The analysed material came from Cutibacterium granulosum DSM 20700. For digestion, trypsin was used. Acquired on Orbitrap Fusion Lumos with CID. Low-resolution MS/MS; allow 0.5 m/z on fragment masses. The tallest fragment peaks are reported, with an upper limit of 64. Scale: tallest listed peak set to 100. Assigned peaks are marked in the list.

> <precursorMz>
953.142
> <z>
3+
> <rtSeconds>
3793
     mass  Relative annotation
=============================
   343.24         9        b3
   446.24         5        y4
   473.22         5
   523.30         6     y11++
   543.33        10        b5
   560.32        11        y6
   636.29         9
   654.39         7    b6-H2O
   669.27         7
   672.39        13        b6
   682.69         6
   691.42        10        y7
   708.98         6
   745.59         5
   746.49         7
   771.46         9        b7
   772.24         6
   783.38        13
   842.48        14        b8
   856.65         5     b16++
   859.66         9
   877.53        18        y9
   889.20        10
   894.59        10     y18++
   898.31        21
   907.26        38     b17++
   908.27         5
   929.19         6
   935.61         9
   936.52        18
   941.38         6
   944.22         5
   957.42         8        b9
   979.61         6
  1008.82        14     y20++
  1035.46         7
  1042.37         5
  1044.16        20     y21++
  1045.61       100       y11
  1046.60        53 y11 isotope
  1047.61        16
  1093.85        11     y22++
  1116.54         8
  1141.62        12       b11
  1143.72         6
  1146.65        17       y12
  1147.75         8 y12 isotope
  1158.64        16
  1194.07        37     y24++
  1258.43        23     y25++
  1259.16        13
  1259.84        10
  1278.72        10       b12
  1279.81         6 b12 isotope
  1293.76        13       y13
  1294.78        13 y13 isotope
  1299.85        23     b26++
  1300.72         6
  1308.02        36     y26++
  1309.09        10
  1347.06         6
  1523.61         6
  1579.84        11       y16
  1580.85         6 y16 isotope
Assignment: DKVEAEVADLAHGTQFTPASVMGGADIK (99%)
PTMs: none; Chemical formula: C123H197N33O43S; Calculated mass: 2856.3964 Da; Share of listed intensity explained: 69%; Protein: L-lactate dehydrogenase (ldh, U1FA75); Species: Cutibacterium granulosum; Observed mass: 2856.404 Da; Order not fixed by the main ion series: D1-K2, G13-Q15, P18-A19, S20-V21, A25-D26, I27-K28